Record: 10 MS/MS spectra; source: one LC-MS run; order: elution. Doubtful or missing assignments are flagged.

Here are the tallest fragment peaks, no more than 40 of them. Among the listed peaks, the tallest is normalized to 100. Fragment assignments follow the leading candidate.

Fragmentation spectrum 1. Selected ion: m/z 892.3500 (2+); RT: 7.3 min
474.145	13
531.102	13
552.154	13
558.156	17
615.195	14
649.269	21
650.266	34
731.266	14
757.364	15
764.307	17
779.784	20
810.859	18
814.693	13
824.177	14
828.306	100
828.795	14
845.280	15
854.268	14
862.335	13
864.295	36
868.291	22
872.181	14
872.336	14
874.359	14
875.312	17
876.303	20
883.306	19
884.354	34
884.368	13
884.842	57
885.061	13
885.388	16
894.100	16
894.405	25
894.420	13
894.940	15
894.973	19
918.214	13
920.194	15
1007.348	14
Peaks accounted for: 649.269 is y5, 764.307 is y6 +D, 731.266 is y11^2+, 779.784 is y12^2+ +P, 828.306 is y13^2+ +P, 1007.348 is y8-NH3
Plausible peptides:
1. KPPNYC[Carbamidomethyl]EMDGQC[Carbamidomethyl]ER (prob. 0.65)
Observed mass: 1782.685 Da

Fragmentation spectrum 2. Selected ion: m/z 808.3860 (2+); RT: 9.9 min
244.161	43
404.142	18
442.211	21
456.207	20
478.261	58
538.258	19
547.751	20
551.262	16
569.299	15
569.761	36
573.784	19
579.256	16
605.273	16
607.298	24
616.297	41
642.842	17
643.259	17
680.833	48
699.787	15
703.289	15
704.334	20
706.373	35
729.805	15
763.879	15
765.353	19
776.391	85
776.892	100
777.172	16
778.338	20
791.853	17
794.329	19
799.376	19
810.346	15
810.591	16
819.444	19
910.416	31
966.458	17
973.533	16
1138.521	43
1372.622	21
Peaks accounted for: 244.161 is y2 +PK, 478.261 is y4 +AY, 607.298 is y5 +E, 706.373 is y6 +V, 819.444 is y7 +I, 616.297 is y11^2+, 442.211 is b6, 579.256 is b7 +H, 910.416 is b10 +AM[Oxidation]I, 1138.521 is b12 +VE, 569.761 is b12^2+, 605.273 is b13^2+ +A, 1372.622 is b14 +Y, 973.533 is y9-CH4SO, 763.879 is y15-H2O^2+, 551.262 is a7, 776.391 is prec-CH4SO^2+, 799.376 is prec-H2O^2+, 776.892 is prec-CH4SO^2+ iso1
Plausible peptides:
1. AAGGQGHAM[Oxidation]IVEAYPK (prob. 0.60)
Observed mass: 1614.757 Da

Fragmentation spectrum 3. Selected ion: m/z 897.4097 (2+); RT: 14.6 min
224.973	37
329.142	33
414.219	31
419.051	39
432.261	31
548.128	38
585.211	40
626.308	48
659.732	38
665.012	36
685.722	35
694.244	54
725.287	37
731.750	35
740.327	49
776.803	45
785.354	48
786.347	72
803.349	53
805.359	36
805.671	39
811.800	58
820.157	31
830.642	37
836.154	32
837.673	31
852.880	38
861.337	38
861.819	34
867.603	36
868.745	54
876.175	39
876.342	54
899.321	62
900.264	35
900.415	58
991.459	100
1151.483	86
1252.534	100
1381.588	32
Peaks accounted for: 991.459 is y9, 1151.483 is y10 +C[Carbamidomethyl], 1252.534 is y11 +T, 740.327 is y13^2+ +VQ, 900.415 is b8, 626.308 is b6-NH3, 785.354 is b7-H2O
Plausible peptides:
1. ISNVQTC[Carbamidomethyl]PDESSSTLR (prob. 0.75)
Observed mass: 1792.805 Da

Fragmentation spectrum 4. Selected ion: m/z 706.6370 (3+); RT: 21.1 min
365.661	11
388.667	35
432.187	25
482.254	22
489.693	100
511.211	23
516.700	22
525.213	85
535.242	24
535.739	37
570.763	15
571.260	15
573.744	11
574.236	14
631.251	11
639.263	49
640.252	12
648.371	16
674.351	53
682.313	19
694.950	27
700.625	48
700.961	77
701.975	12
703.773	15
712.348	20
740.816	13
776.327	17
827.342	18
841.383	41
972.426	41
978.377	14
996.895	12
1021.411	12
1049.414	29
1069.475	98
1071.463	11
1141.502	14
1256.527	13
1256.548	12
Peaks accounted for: 482.254 is y4, 712.348 is y6 +TE, 841.383 is y7 +E, 972.426 is y8 +M, 1069.475 is y9 +P, 535.242 is y9^2+, 570.763 is y10^2+ +A, 432.187 is b8^2+, 978.377 is b9 +D, 489.693 is b9^2+, 1049.414 is b10 +A, 525.213 is b10^2+, 573.744 is b11^2+ +P, 639.263 is b12^2+ +M, 703.773 is b13^2+ +E, 640.252 is b6-NH3, 776.327 is b7-H2O, 388.667 is b7-H2O^2+, 516.700 is b10-NH3^2+, 700.625 is prec-H2O^3+, 700.961 is prec-NH3^3+, 571.260 is y10^2+ iso1
Plausible peptides:
1. QNLEGDHS[Dehydrated]DAPMETETSFK (prob. 0.25)
2. QNLEGDHSD[Dehydrated]APMETETSFK (prob. 0.20)
3. QNLEGD[Dehydrated]HSDAPMETETSFK (prob. 0.20)
4. QNLE[Dehydrated]GDHSDAPMETETSFK (prob. 0.15)
Observed mass: 2116.889 Da

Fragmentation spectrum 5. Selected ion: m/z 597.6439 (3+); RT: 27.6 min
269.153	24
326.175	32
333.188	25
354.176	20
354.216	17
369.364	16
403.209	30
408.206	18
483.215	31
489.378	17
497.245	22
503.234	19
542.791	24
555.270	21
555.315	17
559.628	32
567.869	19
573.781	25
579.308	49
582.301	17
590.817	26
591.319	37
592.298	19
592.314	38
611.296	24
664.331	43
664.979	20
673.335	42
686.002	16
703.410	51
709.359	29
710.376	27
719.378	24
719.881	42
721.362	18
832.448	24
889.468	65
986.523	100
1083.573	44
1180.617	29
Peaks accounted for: 333.188 is y2 +WK, 703.410 is y6, 832.448 is y7 +E, 889.468 is y8 +G, 986.523 is y9 +P, 1083.573 is y10 +P, 1180.617 is y11 +P, 590.817 is y11^2+, 710.376 is y13^2+ +E[Dehydrated]K, 483.215 is b6, 403.209 is b9^2+ +KPP, 673.335 is b15^2+, 582.301 is y11-NH3^2+, 354.176 is b5-H2O, 664.331 is b15-H2O^2+, 721.362 is b16-NH3^2+, 591.319 is y11^2+ iso1
Plausible peptides:
1. GGGTVE[Dehydrated]KPPPGEGVTLWK (prob. 0.60)
2. GGGT[Dehydrated]VEKPPPGEGVTLWK (prob. 0.30)
Observed mass: 1789.910 Da

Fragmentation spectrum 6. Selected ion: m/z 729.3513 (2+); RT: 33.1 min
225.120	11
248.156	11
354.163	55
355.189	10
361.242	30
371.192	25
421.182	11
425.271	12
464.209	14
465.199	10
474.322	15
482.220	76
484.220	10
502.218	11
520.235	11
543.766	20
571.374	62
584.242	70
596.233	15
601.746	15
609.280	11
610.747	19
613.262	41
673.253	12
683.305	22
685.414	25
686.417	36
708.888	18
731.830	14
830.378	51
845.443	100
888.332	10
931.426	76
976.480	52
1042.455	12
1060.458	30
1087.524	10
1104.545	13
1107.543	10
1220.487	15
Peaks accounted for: 248.156 is y2 +TK, 361.242 is y3 +I, 474.322 is y4 +I, 571.374 is y5 +P, 685.414 is y6 +N, 845.443 is y7 +C[Carbamidomethyl], 976.480 is y8 +M, 1104.545 is y9 +Q, 225.120 is b2 +[Glu->pyro-Glu]-EL, 354.163 is b3 +E, 482.220 is b4 +Q, 613.262 is b5 +M, 1087.524 is y9-NH3, 543.766 is y9-H2O^2+, 464.209 is b4-H2O, 465.199 is b4-NH3, 596.233 is b5-NH3, 425.271 is int. PIIT
Plausible peptides:
1. [Glu->pyro-Glu]-ELEQMC[Carbamidomethyl]NPIITK (prob. 0.75)
Observed mass: 1456.688 Da

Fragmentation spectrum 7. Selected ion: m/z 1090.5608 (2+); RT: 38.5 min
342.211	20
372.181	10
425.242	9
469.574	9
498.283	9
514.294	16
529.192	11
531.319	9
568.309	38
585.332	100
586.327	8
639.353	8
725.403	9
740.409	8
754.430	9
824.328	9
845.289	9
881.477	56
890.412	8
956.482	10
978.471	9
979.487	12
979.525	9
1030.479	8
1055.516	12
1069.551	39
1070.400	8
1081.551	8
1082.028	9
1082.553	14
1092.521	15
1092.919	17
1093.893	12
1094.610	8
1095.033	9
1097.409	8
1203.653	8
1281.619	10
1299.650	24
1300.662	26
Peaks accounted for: 1299.650 is y11, 342.211 is b3 +[Carbamyl]-VKA, 514.294 is b5 +TA, 585.332 is b6 +A, 881.477 is b10, 568.309 is b6-NH3, 1081.551 is prec-H2O^2+, 1300.662 is y11 iso1
Plausible peptides:
1. [Carbamyl]-VKATAAPAGAPPQPQDLEFTK (prob. 0.25)
2. VK[Carbamyl]ATAAPAGAPPQPQDLEFTK (prob. 0.10)
Observed mass: 2179.107 Da

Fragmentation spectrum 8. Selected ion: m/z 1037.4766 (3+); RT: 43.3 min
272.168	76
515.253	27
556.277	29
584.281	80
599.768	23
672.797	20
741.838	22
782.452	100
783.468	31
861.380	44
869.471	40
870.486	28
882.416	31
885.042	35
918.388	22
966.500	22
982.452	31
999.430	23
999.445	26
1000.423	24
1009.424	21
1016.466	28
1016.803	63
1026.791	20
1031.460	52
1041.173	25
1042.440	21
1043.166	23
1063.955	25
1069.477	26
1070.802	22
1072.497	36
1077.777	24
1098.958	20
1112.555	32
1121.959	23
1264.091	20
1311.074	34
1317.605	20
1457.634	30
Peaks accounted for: 272.168 is y2 +PR, 782.452 is y7, 869.471 is y8 +S, 1112.555 is y10 +QD, 584.281 is b5, 1069.477 is b10, 672.797 is b12^2+ +QF, 999.445 is b17^2+, 966.500 is y9-H2O, 1311.074 is b23-H2O^2+, 556.277 is a5, 1031.460 is prec-NH3^3+
Plausible peptides:
1. FHLGEPEASTQFM[Oxidation]TQNYQDSPTLQAPR isolated at M+1 (prob. 0.55)
Observed mass: 3109.408 Da (M+1 peak)

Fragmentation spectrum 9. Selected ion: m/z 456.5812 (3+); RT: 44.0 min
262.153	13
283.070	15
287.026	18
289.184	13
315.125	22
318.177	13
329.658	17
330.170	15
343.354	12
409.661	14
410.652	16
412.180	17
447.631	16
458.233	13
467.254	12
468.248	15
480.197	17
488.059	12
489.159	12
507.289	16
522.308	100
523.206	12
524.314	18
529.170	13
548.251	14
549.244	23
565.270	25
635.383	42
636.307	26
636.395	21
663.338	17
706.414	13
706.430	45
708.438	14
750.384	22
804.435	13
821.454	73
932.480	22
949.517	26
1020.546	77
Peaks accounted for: 522.308 is y4, 635.383 is y5 +L, 706.430 is y6 +A, 821.454 is y7 +D, 949.517 is y8 +Q, 1020.546 is y9 +A, 804.435 is y7-NH3, 932.480 is y8-NH3, 315.125 is int. AQD
Plausible peptides:
1. FSIAQDALHIPR (prob. 0.90)
Modifications: none | Explained intensity: 46% | Observed mass: 1366.722 Da | Peptide ends: one end was not made by the enzyme

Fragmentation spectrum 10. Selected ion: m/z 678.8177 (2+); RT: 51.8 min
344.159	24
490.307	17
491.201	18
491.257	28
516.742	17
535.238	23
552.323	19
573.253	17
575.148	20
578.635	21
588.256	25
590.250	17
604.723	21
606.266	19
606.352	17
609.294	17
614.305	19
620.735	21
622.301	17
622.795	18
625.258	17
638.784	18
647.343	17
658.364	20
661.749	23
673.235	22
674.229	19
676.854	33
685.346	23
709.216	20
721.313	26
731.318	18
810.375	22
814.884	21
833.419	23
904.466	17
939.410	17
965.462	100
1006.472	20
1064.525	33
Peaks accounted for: 609.294 is y4, 965.462 is y7 +DQL, 1064.525 is y8 +V, 614.305 is y9^2+ +Y, 833.419 is y6-NH3, 731.318 is b6-NH3
Plausible peptides:
1. EYVDQLWFEK (prob. 0.70)
Observed mass: 1355.621 Da

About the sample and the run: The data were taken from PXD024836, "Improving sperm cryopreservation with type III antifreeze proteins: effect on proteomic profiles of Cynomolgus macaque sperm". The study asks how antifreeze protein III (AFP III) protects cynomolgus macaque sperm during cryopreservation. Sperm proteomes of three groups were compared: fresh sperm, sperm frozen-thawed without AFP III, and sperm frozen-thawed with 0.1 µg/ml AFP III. The sample: organism: Macaca fascicularis; material: sperm. Enzyme used for proteolysis: trypsin. Instrument | timsTOF Pro.